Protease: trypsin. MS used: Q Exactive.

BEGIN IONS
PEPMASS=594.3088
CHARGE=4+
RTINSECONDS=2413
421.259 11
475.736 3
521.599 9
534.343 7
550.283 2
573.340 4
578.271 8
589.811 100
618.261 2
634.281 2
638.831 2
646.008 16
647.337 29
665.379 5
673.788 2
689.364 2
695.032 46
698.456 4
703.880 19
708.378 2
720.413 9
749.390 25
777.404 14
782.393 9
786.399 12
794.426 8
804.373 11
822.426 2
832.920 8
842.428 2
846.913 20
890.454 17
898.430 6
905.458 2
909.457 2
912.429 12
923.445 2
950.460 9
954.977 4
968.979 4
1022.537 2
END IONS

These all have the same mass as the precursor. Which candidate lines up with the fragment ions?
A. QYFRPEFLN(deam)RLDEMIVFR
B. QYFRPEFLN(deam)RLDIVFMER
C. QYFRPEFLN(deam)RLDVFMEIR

Selected: A, QYFRPEFLN(deam)RLDEMIVFR. Matched b and y ions stand at 14 for A, 11 for B and 11 for C.

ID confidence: very strong, 98%
Fragment annotation: y3+ 421.259 | b7-H2O++ 475.736 | y4+ 534.343 | b4-NH3+ 578.271 | y9++ 589.811 | y10-NH3++ 638.831 | y15+++ 646.008 | y10++ 647.337 | y5+ 665.379 | y16+++ 695.032 | y11++ 703.880 | y17+++ 749.390 | y12++ 777.404 | b12-NH3++ 782.393 | y6+ 794.426 | b6-NH3+ 804.373 | y13-H2O++ 832.920 | b13-NH3++ 846.913 | y14++ 890.454 | y7+ 909.457 | b14-NH3++ 912.429 | b7-H2O+ 950.460 | b15-NH3++ 968.979 | y8+ 1022.537